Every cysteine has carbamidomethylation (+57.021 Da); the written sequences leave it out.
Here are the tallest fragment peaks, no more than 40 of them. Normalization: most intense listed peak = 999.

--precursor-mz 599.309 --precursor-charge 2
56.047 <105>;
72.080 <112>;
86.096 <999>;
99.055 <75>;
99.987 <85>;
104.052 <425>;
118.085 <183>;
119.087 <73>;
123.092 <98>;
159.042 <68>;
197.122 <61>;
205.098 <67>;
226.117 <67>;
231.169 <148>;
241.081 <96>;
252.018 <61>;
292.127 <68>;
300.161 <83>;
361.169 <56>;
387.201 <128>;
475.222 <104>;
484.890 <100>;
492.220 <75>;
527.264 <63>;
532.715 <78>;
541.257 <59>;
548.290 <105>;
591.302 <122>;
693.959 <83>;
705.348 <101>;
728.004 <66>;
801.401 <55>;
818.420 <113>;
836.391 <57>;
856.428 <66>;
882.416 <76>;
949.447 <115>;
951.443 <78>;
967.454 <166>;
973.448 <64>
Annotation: 118.085 -> y(1) +V, 231.169 -> y(2) +I, 205.098 -> b(2) +FG, 292.127 -> b(3) +S, 967.454 -> b(10), 387.201 -> b(4)-H2O, 949.447 -> b(10)-H2O, 361.169 -> internal STAT, 72.080 -> immonium V, 86.096 -> immonium L/I, 104.052 -> immonium M
Best candidate: FGSIASTATMIV (confidence 0.90)
PTMs: none
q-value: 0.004
Source protein: Large ribosomal subunit protein uL14 (rpl14P, I3R7P9)
Position in protein: 121-132
Taxon: Haloferax mediterranei
Precursor neutral mass: 1196.603 Da
Residues whose order the peaks leave open: F1-G2, I4-M10

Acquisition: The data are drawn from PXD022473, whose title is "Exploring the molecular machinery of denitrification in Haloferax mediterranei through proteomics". Material from Haloferax mediterranei ATCC 33500 was analysed. Digestion enzyme: trypsin. Method used for fragmentation: CID.